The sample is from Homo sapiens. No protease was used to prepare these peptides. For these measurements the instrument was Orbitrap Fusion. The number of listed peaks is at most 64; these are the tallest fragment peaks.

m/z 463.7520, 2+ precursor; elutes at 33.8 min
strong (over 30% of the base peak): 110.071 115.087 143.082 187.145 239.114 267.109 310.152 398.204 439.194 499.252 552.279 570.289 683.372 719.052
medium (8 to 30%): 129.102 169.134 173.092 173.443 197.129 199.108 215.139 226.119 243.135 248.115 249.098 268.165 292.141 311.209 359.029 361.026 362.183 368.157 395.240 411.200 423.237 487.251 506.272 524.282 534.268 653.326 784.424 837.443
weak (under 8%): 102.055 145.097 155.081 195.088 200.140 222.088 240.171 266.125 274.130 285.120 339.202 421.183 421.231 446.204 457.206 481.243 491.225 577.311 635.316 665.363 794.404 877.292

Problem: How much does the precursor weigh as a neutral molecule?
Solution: By the relation M = (m/z − 1.00728) × 2, M is 925.489 Da.

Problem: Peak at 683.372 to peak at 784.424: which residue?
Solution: The separation is 101.052, consistent with threonine (T) at residue mass 101.048.

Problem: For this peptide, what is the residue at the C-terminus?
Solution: It is leucine or isoleucine (L/I).

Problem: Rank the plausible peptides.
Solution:
1. AATLATHEL - secure, 99%

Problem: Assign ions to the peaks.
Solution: 398.204 = y3, 499.252 = y4, 570.289 = y5, 683.372 = y6, 784.424 = y7, 143.082 = b2, 243.135 = y2-H2O, 481.243 = y4-H2O, 552.279 = y5-H2O, 665.363 = y6-H2O, 837.443 = y8-H2O, 226.119 = b3-H2O, 339.202 = b4-H2O, 115.087 = a2, 145.097 = int. AT-CO, 155.081 = int. AT-H2O, 173.092 = int. AT, 187.145 = int. TL-CO, 197.129 = int. TL-H2O, 215.139 = int. TL, 239.114 = int. TH, 249.098 = int. HE-H2O, 267.109 = int. HE, 292.141 = int. ATH-H2O, 310.152 = int. ATH, 368.157 = int. THE, 423.237 = int. LATH, 439.194 = int. ATHE, 102.055 = imm(E), 110.071 = imm(H)

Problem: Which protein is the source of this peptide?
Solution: Leucine-rich repeat-containing protein 47 (LRRC47, Q8N1G4), residues 372 to 380.

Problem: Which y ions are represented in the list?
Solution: y3, y4, y5, y6 and y7.